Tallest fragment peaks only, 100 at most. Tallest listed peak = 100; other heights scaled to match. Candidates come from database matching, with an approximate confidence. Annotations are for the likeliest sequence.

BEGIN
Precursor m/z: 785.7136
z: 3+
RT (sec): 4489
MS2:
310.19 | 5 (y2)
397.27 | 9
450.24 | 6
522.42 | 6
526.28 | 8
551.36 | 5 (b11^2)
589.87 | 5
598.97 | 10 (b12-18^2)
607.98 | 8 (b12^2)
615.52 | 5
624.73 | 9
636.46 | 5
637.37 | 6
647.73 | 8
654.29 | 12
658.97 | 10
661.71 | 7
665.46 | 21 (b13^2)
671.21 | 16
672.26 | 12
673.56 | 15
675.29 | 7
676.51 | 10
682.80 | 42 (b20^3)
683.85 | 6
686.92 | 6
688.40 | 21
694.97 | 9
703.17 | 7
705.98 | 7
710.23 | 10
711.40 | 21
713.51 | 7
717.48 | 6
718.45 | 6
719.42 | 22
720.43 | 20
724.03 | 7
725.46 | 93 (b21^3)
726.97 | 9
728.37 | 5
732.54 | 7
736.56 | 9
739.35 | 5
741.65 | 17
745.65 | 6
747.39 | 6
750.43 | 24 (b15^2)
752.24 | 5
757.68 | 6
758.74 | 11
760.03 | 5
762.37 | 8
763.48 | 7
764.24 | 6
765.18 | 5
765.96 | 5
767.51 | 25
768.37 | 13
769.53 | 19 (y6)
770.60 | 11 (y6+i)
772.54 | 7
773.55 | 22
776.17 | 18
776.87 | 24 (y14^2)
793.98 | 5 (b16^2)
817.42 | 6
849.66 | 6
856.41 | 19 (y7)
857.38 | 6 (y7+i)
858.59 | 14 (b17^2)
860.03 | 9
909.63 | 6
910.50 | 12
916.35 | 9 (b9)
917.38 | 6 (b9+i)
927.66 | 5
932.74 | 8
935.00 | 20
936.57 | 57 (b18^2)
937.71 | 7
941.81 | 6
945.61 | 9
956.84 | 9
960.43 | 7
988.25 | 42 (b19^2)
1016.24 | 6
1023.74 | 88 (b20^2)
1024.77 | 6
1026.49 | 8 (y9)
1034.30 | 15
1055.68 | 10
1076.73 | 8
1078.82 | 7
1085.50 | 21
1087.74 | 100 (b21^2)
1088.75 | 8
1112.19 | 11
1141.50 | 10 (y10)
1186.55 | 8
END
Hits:
- AGTNKETTIQGLDGLSERCAQY	confident, 99%
Molecular formula: C97H159N29O37S; Precursor mass error: +0.7 ppm; Matched intensity: 46%; Bond coverage: 12 of 21; Protein: Fructose-bisphosphate aldolase B (ALDOB, P05062); Location: 117-138; Taxon: Homo sapiens

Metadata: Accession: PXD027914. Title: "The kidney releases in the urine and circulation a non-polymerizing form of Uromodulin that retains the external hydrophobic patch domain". Material from Homo sapiens was analysed. Sample conditions: method: Orbitrap Fusion Lumos, chymotrypsin digest, CID. enzyme=chymotrypsin. Fragmented by CID. Fragment tolerance: 0.5 m/z.